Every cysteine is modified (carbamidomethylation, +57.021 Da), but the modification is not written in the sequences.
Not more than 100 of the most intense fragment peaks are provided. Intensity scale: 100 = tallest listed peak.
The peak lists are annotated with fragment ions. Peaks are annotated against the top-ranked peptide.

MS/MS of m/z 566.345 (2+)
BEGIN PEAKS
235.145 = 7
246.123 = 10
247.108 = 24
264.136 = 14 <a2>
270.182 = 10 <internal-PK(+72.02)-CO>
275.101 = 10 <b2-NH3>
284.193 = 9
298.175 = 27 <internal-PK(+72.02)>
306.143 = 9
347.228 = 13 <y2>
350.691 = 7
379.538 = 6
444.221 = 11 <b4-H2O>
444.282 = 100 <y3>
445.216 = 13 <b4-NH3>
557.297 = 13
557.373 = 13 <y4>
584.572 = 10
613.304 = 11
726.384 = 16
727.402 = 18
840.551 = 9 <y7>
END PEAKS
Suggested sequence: QYGLILPK(+72.02)K
How sure: likely
Neutral mass: 1130.675 Da

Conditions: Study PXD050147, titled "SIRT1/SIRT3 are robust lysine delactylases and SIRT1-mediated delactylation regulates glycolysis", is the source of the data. The sample was obtained from Homo sapiens. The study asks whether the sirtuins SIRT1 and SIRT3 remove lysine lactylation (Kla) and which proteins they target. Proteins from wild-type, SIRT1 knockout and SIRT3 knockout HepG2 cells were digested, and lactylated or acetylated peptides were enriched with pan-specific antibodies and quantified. Experimental condition: strain: HepG2; material: cells; health: hepatoblastoma; genotype: wild type; extract: lysine lactylation peptide enrichment (pan anti-Kla). Proteolytic enzyme: trypsin. Note that the data were acquired on Q Exactive HF with HCD fragmentation.